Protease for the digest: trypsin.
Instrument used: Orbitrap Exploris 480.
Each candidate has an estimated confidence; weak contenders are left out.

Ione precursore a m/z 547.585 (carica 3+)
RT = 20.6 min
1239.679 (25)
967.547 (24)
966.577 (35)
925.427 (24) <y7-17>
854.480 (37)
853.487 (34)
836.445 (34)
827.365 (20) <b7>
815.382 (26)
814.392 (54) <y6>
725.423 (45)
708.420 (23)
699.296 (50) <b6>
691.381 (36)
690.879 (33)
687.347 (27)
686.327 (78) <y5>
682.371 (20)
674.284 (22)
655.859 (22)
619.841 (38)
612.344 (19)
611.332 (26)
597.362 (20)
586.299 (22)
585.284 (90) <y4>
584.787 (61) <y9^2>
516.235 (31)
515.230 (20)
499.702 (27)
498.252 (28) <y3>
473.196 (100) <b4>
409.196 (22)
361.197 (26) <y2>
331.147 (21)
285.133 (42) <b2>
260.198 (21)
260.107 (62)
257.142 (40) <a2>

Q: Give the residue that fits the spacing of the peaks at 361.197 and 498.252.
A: The gap equals 137.055 and corresponds to histidine (H), which has a residue mass of 137.059.

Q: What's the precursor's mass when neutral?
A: M = (m/z − 1.00728) × 3 = 1639.733 Da.

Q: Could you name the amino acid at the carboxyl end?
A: Arginine, R.

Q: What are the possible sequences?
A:
1. HFGMPEQQTSHWR (almost certain, 99%)

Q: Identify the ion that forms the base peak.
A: The ion observed at m/z 473.196 is b4. It represents the first 4 residues (HFGM), charge 1+.

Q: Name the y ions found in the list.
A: y2, y3, y4, y5, y6 and y9.

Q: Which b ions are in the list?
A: b2, b4, b6 and b7.